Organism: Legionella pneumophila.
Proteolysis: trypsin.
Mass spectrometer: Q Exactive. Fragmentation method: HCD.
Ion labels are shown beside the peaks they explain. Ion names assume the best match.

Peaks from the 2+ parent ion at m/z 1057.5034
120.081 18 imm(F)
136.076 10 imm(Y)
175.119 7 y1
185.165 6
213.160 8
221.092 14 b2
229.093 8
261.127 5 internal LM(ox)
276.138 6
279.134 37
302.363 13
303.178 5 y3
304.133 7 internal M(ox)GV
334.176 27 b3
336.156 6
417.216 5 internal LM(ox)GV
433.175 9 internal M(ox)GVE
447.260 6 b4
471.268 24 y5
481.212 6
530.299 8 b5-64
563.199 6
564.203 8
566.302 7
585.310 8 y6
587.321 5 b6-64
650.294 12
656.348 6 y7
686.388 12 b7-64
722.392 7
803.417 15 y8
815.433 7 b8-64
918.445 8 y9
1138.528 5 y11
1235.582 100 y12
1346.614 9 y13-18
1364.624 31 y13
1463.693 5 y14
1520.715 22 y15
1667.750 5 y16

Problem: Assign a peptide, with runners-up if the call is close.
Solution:
  GYLLM(ox)GVEPGYDFANPAGAR (prob. 99%)

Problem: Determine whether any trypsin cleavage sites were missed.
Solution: Count: 0.